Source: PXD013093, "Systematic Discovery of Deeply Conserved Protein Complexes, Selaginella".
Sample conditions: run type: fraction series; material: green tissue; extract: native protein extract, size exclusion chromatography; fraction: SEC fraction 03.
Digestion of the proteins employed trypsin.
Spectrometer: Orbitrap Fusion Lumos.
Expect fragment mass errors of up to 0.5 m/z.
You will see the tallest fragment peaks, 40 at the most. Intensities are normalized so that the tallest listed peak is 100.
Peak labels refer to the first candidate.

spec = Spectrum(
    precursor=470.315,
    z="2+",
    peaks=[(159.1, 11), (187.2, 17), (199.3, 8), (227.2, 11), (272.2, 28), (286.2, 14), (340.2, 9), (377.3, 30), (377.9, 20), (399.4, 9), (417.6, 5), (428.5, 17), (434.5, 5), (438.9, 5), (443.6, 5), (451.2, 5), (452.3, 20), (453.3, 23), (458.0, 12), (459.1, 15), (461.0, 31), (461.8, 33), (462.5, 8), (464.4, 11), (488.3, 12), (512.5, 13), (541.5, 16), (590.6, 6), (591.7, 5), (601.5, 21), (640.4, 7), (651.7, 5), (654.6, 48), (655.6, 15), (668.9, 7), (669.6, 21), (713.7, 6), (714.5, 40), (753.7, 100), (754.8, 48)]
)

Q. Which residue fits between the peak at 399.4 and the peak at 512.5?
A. For a gap of 113.1, the match is leucine or isoleucine (L/I), with residue mass 113.1.

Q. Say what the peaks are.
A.
428.5	y4
541.5	y5
654.6	y6
753.7	y7
187.2	b2
286.2	b3
399.4	b4
512.5	b5
159.1	a2
461.8	prec-H2O++
655.6	y6 iso1
754.8	y7 iso1

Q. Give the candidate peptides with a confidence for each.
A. SVVILPIAK
Conf.: firm, 99%

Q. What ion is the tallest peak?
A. m/z 753.7 corresponds to y7, i.e. the last 7 residues (VILPIAK), charge 1+.

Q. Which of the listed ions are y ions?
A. y4, y5, y6 and y7.

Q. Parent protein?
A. Nicalin (SELMODRAFT_102752, D8RVM0), residues 71 to 79; the same sequence is also encoded elsewhere (other genes: 1).